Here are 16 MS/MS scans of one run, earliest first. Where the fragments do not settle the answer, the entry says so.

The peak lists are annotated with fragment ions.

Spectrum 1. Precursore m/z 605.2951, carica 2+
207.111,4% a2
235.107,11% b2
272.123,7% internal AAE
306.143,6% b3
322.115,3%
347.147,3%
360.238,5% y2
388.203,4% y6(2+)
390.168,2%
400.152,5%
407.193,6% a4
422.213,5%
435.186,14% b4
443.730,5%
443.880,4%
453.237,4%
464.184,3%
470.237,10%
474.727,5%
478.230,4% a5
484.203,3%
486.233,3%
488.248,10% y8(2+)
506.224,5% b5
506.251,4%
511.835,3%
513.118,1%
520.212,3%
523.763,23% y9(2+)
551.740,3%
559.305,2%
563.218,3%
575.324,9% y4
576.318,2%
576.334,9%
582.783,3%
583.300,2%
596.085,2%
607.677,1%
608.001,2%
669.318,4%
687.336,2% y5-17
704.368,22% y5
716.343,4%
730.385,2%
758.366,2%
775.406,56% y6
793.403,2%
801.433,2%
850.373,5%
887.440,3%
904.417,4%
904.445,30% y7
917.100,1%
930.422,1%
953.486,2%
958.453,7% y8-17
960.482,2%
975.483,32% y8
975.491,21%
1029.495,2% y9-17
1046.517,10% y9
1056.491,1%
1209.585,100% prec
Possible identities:
1) YAAEAENTK(+57.02)R - moderate, 70%
Precursor neutral mass: 1208.576 Da

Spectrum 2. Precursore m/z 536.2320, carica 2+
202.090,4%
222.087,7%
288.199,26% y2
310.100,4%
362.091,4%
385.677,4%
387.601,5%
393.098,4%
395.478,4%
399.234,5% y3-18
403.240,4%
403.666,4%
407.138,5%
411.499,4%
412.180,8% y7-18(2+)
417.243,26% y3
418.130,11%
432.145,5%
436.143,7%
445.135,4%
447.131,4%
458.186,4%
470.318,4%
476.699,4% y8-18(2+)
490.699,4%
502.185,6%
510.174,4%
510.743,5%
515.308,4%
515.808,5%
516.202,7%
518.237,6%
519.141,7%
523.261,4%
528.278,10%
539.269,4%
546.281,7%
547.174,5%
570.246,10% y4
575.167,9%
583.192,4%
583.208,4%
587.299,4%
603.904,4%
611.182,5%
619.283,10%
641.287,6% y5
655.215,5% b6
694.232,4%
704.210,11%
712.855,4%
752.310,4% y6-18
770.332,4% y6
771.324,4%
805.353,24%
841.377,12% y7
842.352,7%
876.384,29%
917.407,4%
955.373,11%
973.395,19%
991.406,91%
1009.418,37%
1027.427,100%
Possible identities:
1) TEAEAEELR with an aluminium ion in place of three protons (+23.958 Da); the site is not settled - high, 90%
From protein: Sec-independent protein translocase protein TatA (tatA, B8GX57)
Location: 64-72
Precursor neutral mass: 1070.449 Da

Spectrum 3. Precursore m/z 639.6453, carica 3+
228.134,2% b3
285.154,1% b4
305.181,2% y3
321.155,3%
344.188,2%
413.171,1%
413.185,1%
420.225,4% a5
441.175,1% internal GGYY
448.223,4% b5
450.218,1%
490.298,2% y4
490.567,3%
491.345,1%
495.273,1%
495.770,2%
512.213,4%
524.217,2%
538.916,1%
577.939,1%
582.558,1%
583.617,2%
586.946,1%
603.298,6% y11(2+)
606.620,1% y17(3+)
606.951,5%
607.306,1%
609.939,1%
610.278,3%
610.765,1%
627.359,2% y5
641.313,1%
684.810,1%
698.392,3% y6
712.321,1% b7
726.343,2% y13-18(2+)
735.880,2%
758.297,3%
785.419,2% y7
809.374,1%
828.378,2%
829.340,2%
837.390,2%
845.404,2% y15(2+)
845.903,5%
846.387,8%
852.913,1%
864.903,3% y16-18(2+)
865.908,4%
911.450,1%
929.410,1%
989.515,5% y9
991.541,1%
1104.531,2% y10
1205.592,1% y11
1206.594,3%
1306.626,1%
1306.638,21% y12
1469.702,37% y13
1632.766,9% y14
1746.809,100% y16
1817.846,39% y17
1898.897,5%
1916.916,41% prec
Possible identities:
1) VAGGYYTTDGFSAHK(+57.02)TGK - moderate, 70%
Precursor neutral mass: 1915.914 Da

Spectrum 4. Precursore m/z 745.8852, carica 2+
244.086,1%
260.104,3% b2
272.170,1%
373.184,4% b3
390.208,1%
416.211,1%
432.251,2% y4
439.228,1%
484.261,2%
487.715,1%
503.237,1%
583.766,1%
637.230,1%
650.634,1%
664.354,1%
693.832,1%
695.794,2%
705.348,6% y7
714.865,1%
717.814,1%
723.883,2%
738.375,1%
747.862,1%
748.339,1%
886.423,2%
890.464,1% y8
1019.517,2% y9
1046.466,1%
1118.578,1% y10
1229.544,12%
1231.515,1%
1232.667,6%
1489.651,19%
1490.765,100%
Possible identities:
1) MQIVEK(+57.02)SGEGLSR - low, 40%
Precursor neutral mass: 1489.756 Da

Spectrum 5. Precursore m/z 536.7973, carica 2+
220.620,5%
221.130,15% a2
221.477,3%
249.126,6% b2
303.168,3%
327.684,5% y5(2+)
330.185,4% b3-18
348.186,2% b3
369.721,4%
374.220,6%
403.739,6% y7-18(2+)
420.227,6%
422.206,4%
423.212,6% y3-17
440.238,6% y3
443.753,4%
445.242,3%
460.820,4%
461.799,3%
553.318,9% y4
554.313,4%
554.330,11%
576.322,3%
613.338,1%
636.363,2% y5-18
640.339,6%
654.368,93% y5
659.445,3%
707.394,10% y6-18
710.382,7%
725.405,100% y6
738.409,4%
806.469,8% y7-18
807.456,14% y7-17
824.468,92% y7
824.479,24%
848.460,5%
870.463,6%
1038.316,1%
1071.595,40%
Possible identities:
1) TFVATIH(+57.02)AR - moderate, 70%
Precursor neutral mass: 1071.580 Da

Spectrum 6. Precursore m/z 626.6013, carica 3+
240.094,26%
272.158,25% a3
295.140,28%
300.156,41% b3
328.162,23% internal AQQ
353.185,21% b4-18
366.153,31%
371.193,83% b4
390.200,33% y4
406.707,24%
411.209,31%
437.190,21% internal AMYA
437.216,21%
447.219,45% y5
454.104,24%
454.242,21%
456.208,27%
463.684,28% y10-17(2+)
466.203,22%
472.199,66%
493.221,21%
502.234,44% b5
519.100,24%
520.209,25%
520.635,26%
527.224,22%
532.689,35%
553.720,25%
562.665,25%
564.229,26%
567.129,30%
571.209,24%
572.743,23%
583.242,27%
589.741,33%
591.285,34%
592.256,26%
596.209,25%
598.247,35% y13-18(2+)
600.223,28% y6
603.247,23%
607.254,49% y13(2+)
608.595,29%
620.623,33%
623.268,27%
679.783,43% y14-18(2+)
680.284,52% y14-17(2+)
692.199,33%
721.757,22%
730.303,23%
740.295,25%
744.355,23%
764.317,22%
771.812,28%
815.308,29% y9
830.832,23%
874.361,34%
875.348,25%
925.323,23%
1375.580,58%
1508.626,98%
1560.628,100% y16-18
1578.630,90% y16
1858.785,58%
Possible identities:
1) LGEAMYAAQQGSAEGGDAK, carrying an aluminium ion in place of three protons (+23.958 Da) at an undetermined site - low, 40%
Precursor neutral mass: 1876.782 Da

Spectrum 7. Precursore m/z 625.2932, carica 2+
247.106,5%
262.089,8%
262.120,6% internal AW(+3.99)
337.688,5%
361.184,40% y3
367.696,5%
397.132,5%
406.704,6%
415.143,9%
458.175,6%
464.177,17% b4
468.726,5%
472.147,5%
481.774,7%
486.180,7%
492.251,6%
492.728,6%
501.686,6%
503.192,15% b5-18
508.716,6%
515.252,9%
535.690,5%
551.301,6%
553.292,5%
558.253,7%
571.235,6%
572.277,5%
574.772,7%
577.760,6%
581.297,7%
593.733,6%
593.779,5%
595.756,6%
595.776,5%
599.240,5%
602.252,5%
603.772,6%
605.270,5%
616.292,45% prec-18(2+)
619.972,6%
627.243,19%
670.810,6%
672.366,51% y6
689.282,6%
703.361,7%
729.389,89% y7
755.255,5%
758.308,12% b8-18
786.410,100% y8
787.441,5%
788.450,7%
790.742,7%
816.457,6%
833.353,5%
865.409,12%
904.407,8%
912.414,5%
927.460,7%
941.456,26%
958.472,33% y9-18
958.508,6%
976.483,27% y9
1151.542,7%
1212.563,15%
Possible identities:
1) SDAW(+3.99)GGPTIGER - low, 40%
Precursor neutral mass: 1248.572 Da

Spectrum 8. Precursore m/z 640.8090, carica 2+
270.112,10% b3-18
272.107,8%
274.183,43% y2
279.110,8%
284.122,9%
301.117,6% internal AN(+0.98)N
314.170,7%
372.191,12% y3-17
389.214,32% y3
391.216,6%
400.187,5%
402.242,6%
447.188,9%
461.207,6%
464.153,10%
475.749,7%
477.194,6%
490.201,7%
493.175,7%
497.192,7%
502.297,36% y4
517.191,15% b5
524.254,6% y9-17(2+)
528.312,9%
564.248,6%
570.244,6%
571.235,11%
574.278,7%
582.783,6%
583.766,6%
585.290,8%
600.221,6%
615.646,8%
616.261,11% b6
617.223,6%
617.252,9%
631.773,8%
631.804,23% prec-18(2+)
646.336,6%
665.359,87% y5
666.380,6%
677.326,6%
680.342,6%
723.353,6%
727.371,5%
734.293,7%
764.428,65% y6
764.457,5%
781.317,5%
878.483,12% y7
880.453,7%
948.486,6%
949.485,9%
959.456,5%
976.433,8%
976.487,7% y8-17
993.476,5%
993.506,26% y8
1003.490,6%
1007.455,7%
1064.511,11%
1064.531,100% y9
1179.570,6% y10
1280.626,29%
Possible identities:
1) TDAN(+0.98)NVYIDVR - high, 90%
2) TDANN(+0.98)VYIDVR - very low, 10%
Precursor mass error: -0.8 ppm
From protein: Autotransporter protein (CCNA_00290, A0A0H3C5K7)
Location: 709-719
Precursor neutral mass: 1279.603 Da

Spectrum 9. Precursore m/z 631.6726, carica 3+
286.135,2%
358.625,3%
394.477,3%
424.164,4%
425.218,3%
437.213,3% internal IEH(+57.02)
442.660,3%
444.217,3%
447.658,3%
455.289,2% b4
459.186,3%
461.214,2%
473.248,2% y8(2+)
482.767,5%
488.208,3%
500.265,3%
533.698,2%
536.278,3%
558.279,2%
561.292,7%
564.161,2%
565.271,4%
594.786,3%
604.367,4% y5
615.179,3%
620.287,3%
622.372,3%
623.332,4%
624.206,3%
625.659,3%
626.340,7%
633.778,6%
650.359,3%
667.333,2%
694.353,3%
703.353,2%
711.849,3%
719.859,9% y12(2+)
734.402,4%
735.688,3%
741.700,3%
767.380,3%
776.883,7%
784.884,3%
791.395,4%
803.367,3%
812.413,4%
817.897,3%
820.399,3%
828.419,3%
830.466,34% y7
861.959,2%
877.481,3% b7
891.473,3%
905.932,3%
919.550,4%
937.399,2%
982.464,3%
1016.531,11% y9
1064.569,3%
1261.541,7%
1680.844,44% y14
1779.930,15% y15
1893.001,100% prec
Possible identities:
1) IVIEH(+57.02)LDADPEKVTEK - low, 50%
2) (+57.02)-IVIEHLDADPEKVTEK - very low, 10%
3) IVIEHLD(+57.02)ADPEKVTEK - very low, 10%
Precursor neutral mass: 1891.996 Da

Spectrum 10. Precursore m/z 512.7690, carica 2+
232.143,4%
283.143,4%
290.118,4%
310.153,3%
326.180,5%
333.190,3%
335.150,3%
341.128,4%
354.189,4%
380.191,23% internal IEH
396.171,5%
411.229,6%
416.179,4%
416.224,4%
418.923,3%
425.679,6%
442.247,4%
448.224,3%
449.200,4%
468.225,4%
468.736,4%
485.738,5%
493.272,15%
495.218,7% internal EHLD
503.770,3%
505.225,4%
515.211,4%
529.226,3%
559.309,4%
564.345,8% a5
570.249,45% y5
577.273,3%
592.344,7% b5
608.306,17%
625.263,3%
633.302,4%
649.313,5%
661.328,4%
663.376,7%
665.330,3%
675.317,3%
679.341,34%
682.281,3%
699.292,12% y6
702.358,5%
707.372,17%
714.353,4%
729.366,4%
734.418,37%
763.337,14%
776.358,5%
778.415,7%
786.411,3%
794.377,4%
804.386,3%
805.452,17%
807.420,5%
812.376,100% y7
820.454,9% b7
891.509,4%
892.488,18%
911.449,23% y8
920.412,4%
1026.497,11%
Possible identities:
1) IVIEHLDAD - high, 95%
Precursor mass error: -0.2 ppm
From protein: Acyl carrier protein (acpP, B8GVP4)
Location: 11-19
Precursor neutral mass: 1023.523 Da
Termini: one end was not made by the enzyme

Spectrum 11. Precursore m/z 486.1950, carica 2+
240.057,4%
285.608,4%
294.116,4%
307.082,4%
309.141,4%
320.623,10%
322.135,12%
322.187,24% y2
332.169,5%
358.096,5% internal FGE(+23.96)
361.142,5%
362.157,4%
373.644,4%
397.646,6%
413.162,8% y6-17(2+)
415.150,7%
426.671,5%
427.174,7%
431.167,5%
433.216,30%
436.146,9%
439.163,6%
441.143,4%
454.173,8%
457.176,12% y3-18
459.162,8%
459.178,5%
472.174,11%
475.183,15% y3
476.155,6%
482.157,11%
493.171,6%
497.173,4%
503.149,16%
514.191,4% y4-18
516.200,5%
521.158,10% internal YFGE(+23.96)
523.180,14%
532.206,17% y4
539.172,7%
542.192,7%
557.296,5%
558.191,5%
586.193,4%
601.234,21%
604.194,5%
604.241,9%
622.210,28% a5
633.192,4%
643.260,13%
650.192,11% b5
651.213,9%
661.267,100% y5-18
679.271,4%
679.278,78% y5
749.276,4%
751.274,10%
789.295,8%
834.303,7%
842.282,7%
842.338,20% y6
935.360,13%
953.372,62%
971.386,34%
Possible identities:
1) EYFGEFR and an aluminium ion in place of three protons (+23.958 Da), position not fixed by the fragments - high, 90%
From protein: TonB-dependent outer membrane receptor ChvT (chvT, A0A0H3CCA6)
Location: 694-700
Precursor neutral mass: 970.375 Da

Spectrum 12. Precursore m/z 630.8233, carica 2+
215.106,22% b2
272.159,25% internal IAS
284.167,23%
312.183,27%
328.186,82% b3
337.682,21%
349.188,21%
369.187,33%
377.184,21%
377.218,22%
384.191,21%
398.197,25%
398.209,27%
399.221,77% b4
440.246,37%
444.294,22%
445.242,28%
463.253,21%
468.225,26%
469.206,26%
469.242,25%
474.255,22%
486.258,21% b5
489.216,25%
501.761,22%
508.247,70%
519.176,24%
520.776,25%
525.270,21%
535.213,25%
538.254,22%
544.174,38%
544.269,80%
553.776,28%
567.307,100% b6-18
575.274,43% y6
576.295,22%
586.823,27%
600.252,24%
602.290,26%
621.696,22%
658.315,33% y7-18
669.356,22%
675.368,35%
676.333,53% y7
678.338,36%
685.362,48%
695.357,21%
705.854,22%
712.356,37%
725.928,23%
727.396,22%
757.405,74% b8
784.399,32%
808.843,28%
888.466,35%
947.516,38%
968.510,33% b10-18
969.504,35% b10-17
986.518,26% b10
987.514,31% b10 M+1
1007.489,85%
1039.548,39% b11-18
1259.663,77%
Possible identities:
1) DVIASVTAQTAAN - very high, 99%
Precursor mass error: -2.9 ppm
From protein: TonB-dependent outer membrane receptor ChvT (chvT, A0A0H3CCA6)
Location: 861-873
Precursor neutral mass: 1259.632 Da
Termini: one end was not made by the enzyme

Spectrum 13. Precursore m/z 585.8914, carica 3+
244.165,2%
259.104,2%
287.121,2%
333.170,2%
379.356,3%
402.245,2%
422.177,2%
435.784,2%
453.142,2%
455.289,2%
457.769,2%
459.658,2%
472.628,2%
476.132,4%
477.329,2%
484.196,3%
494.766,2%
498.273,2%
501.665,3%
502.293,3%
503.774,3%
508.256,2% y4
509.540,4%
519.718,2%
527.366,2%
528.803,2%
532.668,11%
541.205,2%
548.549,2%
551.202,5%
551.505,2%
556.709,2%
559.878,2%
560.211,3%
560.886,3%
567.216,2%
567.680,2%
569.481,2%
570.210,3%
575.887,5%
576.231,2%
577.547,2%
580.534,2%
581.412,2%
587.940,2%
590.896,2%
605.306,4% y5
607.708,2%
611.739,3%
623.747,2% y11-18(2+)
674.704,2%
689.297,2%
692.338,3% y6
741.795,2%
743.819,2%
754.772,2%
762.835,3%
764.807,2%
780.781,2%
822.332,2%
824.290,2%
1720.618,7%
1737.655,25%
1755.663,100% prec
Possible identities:
1) NDFDGFNTDSPEFGR + a calcium ion in place of two protons (+37.947 Da) (site open) - low, 40%
Precursor neutral mass: 1754.652 Da

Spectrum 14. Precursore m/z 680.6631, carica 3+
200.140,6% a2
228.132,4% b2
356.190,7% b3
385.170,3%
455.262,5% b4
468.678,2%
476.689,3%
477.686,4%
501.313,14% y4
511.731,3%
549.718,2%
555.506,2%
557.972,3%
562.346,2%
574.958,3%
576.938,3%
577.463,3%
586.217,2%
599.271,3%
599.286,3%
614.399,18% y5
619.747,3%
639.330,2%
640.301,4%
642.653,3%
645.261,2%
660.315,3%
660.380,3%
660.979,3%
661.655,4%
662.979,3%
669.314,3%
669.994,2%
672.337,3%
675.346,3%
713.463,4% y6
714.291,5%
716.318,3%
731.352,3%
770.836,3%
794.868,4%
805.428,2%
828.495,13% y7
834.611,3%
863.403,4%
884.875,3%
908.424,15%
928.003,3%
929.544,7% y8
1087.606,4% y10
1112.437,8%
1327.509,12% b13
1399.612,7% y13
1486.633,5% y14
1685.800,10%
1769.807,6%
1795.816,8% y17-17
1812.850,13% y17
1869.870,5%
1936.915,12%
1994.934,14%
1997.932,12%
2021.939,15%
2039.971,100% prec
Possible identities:
1) NIQVVSGSDGTTDVLNIVR plus an iron(III) ion in place of three protons (+52.911 Da), site not determined - high, 90%
From protein: TonB-dependent receptor (CCNA_03248, A0A0H3CB68)
Location: 668-686
Precursor neutral mass: 2038.967 Da

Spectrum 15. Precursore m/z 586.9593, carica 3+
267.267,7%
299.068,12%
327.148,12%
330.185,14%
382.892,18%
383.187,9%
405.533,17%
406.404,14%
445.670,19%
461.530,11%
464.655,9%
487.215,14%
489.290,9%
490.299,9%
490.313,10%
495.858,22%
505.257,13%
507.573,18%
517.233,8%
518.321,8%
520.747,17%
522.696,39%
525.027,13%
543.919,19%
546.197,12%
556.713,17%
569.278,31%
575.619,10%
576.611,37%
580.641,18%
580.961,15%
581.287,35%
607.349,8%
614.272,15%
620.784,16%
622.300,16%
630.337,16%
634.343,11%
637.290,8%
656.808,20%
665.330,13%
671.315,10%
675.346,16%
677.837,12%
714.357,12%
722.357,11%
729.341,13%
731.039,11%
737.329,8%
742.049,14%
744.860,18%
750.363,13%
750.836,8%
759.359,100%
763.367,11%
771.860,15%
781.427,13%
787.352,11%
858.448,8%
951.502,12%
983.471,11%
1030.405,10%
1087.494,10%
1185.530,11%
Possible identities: none found
Precursor neutral mass: 1757.856 Da

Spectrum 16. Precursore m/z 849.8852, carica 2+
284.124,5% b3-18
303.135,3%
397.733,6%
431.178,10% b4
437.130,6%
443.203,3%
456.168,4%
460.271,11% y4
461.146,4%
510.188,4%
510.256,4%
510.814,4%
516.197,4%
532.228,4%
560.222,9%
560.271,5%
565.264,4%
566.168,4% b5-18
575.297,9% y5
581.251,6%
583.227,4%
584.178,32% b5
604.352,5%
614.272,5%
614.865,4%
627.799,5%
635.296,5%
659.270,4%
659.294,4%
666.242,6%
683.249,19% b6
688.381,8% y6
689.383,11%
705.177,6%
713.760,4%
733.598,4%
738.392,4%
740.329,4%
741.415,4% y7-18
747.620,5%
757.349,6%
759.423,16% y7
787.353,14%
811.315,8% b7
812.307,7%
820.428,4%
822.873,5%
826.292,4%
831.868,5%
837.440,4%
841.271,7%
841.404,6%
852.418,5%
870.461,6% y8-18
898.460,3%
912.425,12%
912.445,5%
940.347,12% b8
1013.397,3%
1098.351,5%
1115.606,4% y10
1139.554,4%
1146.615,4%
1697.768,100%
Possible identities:
1) VSDEEVQEALDELAK and an aluminium ion in place of three protons (+23.958 Da), position not fixed by the fragments - high, 90%
From protein: Trigger factor (tig, B8GX17)
Location: 137-151
Precursor neutral mass: 1697.756 Da

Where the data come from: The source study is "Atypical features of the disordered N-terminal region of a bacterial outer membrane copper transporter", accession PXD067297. organism=Caulobacter vibrioides NA1000. Sample details: strain: NA1000; medium: PYE. The digest was prepared with trypsin. MS used: timsTOF Pro.